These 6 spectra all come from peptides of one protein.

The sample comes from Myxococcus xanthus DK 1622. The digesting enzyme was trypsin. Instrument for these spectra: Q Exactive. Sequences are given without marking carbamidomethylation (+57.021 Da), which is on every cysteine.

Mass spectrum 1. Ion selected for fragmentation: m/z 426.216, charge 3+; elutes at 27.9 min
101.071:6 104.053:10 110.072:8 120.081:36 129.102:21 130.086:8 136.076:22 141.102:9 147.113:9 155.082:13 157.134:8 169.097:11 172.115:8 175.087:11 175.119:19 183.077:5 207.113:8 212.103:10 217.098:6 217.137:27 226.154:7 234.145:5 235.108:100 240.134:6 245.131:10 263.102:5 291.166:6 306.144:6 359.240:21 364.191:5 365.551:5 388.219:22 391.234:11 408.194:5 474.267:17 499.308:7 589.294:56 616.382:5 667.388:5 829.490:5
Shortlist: {"MIYAAPNQPGSK": "firm, 99%"}
Annotation: a2 at 217.137, y4 at 388.219, immonium Y at 136.076, y1-H2O at 129.102, b2 at 245.131, immonium M at 104.053, y1 at 147.113, y1-NH3 at 130.086, y3 at 291.166, AAP internal at 240.134, YAA internal at 306.144, immonium Q at 101.071, b3 at 408.194, y2 at 234.145, y7^2+ at 364.191

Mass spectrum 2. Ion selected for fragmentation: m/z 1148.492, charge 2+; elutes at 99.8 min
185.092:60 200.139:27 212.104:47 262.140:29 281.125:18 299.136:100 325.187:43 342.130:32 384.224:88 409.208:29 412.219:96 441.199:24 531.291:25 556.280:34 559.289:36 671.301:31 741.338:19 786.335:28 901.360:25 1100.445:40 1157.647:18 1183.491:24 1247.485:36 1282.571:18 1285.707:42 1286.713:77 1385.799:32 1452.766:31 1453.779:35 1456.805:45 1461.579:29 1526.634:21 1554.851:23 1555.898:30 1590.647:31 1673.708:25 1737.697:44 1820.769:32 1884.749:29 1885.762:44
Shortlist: {"SPNIFFEDVM[Oxidation]AQDDDFFDK": "firm, 99%"}
Annotation: b3 at 299.136, b4 at 412.219, a4 at 384.224, b2 at 185.092, PN internal at 212.104, y15 iso1 at 1885.762, y14 at 1737.697, PNI internal at 325.187, y9 at 1100.445, b5 at 559.289, y10 at 1247.485, y4 at 556.280, y15-CH4SO at 1820.769, y5 at 671.301, y13 at 1590.647, y12 at 1461.579, y2 at 262.140, y15 at 1884.749, y3 at 409.208, y6 at 786.335, y14-CH4SO at 1673.708, y7 at 901.360, a5 at 531.291, y10-CH4SO at 1183.491, y13-CH4SO at 1526.634, b3-H2O at 281.125

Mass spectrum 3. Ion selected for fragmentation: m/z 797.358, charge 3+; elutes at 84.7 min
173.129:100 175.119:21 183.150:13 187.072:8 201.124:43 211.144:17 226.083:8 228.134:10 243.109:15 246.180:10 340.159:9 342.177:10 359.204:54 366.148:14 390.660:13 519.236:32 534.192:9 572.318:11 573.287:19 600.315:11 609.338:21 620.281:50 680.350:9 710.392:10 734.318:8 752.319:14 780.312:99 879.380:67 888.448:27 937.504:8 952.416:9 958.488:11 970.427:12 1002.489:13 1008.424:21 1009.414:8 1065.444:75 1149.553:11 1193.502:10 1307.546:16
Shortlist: {"SLEGFAM[Oxidation]FALNQGEVCTCPSR": "firm, 99%"}
Annotation: a2 at 173.129, y6 at 780.312, y9 at 1065.444, y7 at 879.380, y3 at 359.204, y5 at 620.281, b2 at 201.124, y4 at 519.236, y1 at 175.119, y8 at 1008.424, y11 at 1307.546, NQ internal at 243.109, FAM[Oxidation] internal at 366.148, y6^2+ at 390.660, b9 at 970.427, y10 at 1193.502, y3-NH3 at 342.177, LN internal at 228.134, b9-H2O at 952.416, b7-H2O at 734.318, EG internal at 187.072

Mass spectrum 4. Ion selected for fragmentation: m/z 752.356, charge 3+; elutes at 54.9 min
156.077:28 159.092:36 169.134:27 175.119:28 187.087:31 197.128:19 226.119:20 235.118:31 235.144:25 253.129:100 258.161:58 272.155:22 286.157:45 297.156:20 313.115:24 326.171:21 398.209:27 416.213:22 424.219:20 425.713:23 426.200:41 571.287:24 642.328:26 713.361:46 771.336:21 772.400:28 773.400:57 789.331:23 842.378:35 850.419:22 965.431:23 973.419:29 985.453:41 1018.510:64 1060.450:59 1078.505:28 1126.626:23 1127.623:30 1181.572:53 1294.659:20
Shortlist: {"VWTNCYHIYPAHAAFGGYK": "firm, 99%"}
Annotation: y10 at 1018.510, a2 at 258.161, y11 at 1181.572, y7 at 713.361, b2 at 286.157, y17^2+ at 985.453, immonium W at 159.092, y6 at 642.328, y5 at 571.287, y8^2+ at 425.713, y8 at 850.419, y12 at 1294.659, y4 at 424.219

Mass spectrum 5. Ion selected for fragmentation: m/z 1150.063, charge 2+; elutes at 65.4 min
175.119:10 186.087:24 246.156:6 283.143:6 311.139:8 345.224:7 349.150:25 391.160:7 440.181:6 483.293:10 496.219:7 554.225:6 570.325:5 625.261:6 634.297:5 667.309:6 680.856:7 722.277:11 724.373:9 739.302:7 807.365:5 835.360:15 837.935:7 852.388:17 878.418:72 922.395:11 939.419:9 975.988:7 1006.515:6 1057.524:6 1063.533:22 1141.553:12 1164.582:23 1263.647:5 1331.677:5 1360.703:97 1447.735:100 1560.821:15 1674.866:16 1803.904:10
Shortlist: {"GQYFENISPVTGKPFCEVAR": "firm, 99%"}
Annotation: y13 at 1447.735, y12 at 1360.703, y7 at 878.418, b3 at 349.150, b2 at 186.087, y10 at 1164.582, y9 at 1063.533, b7 at 852.388, y15 at 1674.866, y14 at 1560.821, b7-NH3 at 835.360, prec-NH3^2+ at 1141.553, b8-NH3 at 922.395, b6-NH3 at 722.277, PVTGK internal at 483.293, y16 at 1803.904, y1 at 175.119, y13^2+ at 724.373, b8 at 939.419, YF internal at 311.139, y15^2+ at 837.935, FEN internal at 391.160, y3 at 345.224, b6 at 739.302, y12^2+ at 680.856, b4 at 496.219, y17^2+ at 975.988, YFEN internal at 554.225, y2 at 246.156, b5 at 625.261, YFE internal at 440.181, YF-CO internal at 283.143, y18^2+ at 1057.524, y8 at 1006.515, y5 at 634.297, y11 at 1263.647

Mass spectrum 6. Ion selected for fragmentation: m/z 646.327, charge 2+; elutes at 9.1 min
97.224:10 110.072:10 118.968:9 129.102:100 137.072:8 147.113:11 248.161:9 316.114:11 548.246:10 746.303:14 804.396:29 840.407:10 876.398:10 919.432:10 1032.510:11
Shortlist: {"KMLDHYQQTK": "firm, 99%"}
Annotation: y1-H2O at 129.102, y6 at 804.396, y8 at 1032.510, y1 at 147.113, y7 at 919.432, immonium H at 110.072, y2 at 248.161

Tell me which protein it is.
Aldehyde dehydrogenase family protein (MXAN_5040, Q1D2C8).

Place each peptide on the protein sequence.
MIYAAPNQPGSK (1-12), GQYFENISPVTGKPFCEVAR (33-52), SPNIFFEDVMAQDDDFFDK (267-285), SLEGFAMFALNQGEVCTCPSR (286-306), VWTNCYHIYPAHAAFGGYK (454-472), KMLDHYQQTK (483-492).

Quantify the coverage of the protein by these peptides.
They cover 20% of the protein, 101 of its 506 residues.